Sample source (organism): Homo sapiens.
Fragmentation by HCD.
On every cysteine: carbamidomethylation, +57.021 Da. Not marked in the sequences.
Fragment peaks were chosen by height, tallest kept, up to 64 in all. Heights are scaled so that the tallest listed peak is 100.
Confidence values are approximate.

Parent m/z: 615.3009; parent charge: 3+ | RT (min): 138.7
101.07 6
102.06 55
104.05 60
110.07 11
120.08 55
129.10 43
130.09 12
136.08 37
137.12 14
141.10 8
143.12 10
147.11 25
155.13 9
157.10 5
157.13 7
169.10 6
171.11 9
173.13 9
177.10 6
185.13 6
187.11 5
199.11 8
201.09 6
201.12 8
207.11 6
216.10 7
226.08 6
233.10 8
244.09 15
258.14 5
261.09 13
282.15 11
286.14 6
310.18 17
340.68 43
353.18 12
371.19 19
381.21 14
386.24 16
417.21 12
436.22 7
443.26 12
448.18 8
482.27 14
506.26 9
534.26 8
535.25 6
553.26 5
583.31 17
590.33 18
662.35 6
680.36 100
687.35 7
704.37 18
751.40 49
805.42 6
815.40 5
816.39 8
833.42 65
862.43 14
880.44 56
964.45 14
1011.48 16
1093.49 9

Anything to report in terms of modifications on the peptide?
No reportable modification.

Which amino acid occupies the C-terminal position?
Lysine (K).

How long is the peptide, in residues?
Residue count: 17.

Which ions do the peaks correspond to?
147.11 y1 +K, 310.18 y2 +Y, 381.21 y3 +A, 482.27 y4 +T, 583.31 y5 +T, 680.36 y6 +P, 340.68 y6 2+, 751.40 y7 +A, 880.44 y8 +E, 1011.48 y9 +M, 386.24 b4, 443.26 b5 +G, 590.33 b6 +F, 704.37 b7 +N, 833.42 b8 +E, 417.21 b8 2+, 964.45 b9 +M, 129.10 y1-H2O, 130.09 y1-NH3, 662.35 y6-H2O, 862.43 y8-H2O, 199.11 b2-NH3, 687.35 b7-NH3, 815.40 b8-H2O, 816.39 b8-NH3, 805.42 a8, 141.10 internal AP-CO, 143.12 internal AV-CO, 157.10 internal VG, 169.10 internal AP, 171.11 internal AV, 201.09 internal EA, 216.10 internal NE-CO, 226.08 internal NE-H2O, 233.10 internal EM-CO, 244.09 internal NE, 258.14 internal SAV, 261.09 internal EM, 371.19 internal APTT, 448.18 internal GFNE, 534.26 internal PTTAY, 102.06 imm E, 104.05 imm M, 120.08 imm F, 136.08 imm Y

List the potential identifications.
KSAVGFNEMEAPTTAYK
How sure: near certain, 99%

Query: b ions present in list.
b4, b5, b6, b7, b8 and b9.

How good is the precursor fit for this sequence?
By calculation the m/z is 615.3013, which means an error of -0.7 ppm.

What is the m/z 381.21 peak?
m/z 381.21 is due to y3, that is, the last 3 residues (AYK), charge 1+.